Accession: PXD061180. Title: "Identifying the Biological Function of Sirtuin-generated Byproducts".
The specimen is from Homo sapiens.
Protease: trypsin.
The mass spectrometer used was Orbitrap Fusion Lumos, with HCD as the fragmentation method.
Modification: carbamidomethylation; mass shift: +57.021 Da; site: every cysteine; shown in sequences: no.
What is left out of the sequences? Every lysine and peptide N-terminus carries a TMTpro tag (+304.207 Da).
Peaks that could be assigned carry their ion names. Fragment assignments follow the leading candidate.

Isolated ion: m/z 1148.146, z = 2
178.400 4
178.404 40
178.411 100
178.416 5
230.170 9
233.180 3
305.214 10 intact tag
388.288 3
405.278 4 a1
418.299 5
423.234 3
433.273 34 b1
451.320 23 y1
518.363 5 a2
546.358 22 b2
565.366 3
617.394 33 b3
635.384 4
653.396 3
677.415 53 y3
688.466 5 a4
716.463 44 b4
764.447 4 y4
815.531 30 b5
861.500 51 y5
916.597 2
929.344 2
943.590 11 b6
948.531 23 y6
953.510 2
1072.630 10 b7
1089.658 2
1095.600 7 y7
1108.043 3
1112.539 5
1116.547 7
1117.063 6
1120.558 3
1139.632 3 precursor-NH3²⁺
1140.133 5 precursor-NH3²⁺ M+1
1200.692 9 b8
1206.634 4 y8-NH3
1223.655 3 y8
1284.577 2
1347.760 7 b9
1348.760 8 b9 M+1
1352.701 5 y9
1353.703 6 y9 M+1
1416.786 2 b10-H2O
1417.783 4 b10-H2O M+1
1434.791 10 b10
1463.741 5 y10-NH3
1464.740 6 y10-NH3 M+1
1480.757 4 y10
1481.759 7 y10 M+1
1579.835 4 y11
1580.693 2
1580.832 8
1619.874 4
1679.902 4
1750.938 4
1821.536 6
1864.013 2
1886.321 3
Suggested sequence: QIAVVQEQFSPSPEK
ID confidence: very strong, 99%
Mods: only the fixed ones | Formula: C91[13C]14H169N21[15N]4O31 | Calculated mass: 2294.2767 Da | Intensity explained: 65% | Bond coverage: 13 of 14 | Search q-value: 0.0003 | From protein: Citramalyl-CoA lyase, mitochondrial (CLYBL, Q8N0X4) | Termini: one end was not made by the enzyme